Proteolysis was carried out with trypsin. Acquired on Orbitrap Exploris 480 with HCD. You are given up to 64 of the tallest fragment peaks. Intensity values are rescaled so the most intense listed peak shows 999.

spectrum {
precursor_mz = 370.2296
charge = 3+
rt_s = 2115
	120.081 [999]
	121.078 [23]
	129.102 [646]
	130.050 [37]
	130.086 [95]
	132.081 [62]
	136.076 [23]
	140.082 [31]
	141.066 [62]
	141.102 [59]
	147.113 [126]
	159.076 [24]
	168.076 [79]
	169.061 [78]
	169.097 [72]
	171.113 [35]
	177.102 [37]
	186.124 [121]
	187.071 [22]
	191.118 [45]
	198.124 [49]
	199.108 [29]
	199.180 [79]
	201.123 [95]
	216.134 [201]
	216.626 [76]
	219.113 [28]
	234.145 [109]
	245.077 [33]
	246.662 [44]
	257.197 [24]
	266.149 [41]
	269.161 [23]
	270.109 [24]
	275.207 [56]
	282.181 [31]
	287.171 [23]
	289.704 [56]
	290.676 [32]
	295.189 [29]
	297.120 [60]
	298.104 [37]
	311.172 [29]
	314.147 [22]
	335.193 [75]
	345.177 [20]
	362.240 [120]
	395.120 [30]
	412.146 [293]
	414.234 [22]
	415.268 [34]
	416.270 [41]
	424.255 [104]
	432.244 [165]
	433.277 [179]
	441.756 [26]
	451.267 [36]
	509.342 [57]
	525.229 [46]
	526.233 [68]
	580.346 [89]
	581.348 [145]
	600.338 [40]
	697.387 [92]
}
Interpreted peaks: 129.102 [y1-H2O] | 216.134 [y2-H2O] | 432.244 [y4] | 147.113 [y1] | 234.145 [y2] | 130.086 [y1-NH3] | 697.387 [y7] | 216.626 [y4²⁺] | 335.193 [y3] | 509.342 [b4] | 246.662 [b4-NH3²⁺] | 266.149 [internal PPA] | 600.338 [y6] | 171.113 [b1] | 295.189 [b5-NH3²⁺] | 414.234 [y4-H2O]
Call: (+57.02)-LIKPPAPTSK (likely); or LIK(+57.02)PPAPTSK (unlikely)